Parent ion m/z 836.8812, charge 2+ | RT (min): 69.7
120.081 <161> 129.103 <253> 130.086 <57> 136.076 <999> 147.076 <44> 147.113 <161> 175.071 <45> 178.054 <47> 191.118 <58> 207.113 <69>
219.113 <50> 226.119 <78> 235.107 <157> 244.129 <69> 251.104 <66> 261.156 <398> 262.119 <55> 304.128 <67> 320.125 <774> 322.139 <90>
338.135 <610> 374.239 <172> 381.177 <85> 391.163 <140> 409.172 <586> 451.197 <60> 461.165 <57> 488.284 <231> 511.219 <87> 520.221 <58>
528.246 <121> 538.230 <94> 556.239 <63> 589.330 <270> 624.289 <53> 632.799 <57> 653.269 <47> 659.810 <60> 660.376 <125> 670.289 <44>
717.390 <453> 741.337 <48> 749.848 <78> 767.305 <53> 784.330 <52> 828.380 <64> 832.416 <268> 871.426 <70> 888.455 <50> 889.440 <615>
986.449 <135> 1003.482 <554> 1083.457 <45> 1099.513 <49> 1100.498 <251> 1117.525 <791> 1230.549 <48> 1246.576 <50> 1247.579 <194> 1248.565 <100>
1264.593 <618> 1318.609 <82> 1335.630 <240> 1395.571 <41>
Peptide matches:
1. SSYAFNNGN(deam)GATNLNK (99%)
Modifications: deamidation on N9
Chemical formula: C70H105N21O27
Calculated monoisotopic mass: 1671.7489 Da
Precursor error: -0.6 ppm
Explained intensity: 91%
Source protein: Deadenylation-dependent mRNA-decapping factor PAT1 (PAT1, P25644)
Residues: 456-471
Protein's organism: Saccharomyces cerevisiae
Measured neutral mass: 1671.748 Da
Stretches of unproven order: G10-A11
Marked peaks: Imm-F (120.08), y1-H2O (129.10), y1-NH3 (130.09), Imm-Y (136.08), a2 (147.08), y1 (147.11), b2 (175.07), int. AF-CO (191.12), int. YA-CO (207.11), int. AF (219.11), int. YA (235.11), y2-NH3 (244.13), int. SY (251.10), y2 (261.16), int. FN (262.12), int. SYA-H2O (304.13), b3-H2O (320.13), int. SYA (322.14), b3 (338.14), y3 (374.24), a4 (381.18), b4-H2O (391.16), b4 (409.17), y4 (488.28), a5 (528.25), b5-H2O (538.23), b5 (556.24), y5 (589.33), y12-NH3++ (624.29), y12++ (632.80), y13-NH3++ (659.81), b6 (670.29), y7 (717.39), y14-NH3++ (741.34), y14++ (749.85), b7-NH3 (767.31), b7 (784.33), y8 (832.42), y9-H2O (871.43), y9 (889.44), y10-NH3 (986.45), y10 (1003.48), y11-H2O (1099.51), y11-NH3 (1100.50), y11 (1117.53), y12-H2O (1246.58), y12 (1264.59), y13-NH3 (1318.61), y13 (1335.63), b14-NH3 (1395.57)

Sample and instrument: The sample analysed here came from Saccharomyces cerevisiae. Digestion of the proteins employed trypsin. The spectra come from Q Exactive, and fragmentation was by HCD.